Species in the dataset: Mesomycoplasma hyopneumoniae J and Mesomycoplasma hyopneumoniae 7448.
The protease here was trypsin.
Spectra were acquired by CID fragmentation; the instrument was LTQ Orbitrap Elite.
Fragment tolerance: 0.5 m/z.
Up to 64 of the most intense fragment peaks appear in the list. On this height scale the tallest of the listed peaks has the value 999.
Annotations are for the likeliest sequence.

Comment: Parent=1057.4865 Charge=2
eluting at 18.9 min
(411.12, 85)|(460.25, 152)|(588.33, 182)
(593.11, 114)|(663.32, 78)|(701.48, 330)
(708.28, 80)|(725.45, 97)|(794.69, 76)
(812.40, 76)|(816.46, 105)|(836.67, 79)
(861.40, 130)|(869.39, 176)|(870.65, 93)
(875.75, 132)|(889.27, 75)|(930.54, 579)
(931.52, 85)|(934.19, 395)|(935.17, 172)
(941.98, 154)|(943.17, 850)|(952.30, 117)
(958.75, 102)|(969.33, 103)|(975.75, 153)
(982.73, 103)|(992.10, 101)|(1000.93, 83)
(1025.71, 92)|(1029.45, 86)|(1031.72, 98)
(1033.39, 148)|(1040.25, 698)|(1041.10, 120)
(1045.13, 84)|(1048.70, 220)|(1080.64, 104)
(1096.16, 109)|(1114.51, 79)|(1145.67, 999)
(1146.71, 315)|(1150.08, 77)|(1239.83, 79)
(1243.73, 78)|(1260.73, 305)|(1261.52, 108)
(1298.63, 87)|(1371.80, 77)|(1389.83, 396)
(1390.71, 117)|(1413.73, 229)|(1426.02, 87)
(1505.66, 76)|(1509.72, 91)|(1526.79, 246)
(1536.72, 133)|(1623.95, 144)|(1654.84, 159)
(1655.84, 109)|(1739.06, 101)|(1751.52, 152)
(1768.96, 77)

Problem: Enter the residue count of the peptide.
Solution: The peptide is 18 residues long.

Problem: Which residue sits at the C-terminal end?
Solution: Lysine [K].

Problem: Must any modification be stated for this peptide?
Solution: No, nothing to report.

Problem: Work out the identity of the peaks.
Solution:
ion	m/z
y_4	460.25
y_5	588.33
y_6	701.48
y_7	816.46
y_8	930.54
y_10	1145.67
y_11	1260.73
y_12	1389.83
y_13	1536.72
y_14	1623.95
y_14(2+)	812.40
y_16(2+)	943.17
y_17(2+)	1000.93
b_6	725.45
b_8	969.33
b_10(2+)	593.11
b_11	1298.63
b_12	1413.73
b_13	1526.79
b_14	1654.84
b_15	1768.96
y_11-NH3	1243.73
y_12-H2O	1371.80
y_16-H2O(2+)	934.19
b_6-NH3	708.28
b_8-NH3	952.30
b_13-NH3	1509.72
p-H2O(2+)	1048.70
y_8 iso1	931.52
y_10 iso1	1146.71
y_12 iso1	1390.71
b_14 iso1	1655.84

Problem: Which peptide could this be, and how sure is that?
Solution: NDFNSFEDSKNDIQNQAK
Conf.: 0.99

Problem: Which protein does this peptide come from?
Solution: Lon protease (lon, Q600B5, Mesomycoplasma hyopneumoniae), residues 78 to 95.

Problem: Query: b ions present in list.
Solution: b6, b8, b10, b11, b12, b13, b14 and b15.

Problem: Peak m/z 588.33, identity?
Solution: Peak m/z 588.33 -> y_5: the last 5 residues (QNQAK), charge 1+.

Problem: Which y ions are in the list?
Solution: y4, y5, y6, y7, y8, y10, y11, y12, y13, y14, y16 and y17.